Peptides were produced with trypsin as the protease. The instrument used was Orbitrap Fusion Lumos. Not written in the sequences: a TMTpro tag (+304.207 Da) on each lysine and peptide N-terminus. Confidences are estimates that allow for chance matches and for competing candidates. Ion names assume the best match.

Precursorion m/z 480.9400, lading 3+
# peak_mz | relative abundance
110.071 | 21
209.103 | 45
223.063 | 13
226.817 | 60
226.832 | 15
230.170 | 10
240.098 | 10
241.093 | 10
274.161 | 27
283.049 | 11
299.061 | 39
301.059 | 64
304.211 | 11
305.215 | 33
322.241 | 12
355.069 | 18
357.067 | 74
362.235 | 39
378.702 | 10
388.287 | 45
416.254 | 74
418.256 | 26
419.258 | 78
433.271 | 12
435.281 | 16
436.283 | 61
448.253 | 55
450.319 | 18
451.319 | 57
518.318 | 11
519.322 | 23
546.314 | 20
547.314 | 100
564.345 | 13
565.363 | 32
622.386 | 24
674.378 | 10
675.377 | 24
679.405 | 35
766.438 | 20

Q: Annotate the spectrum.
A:
y1 +K 451.319
y2 +N 565.363
y3 +G 622.386
y4 +G 679.405
y5 +S 766.438
b1 +G 362.235
b2 +G 419.258
b3 +Q 547.314
b4 +Q 675.377
a3 519.322
tag ion 305.215

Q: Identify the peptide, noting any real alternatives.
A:
* GGQQSGGNK	0.99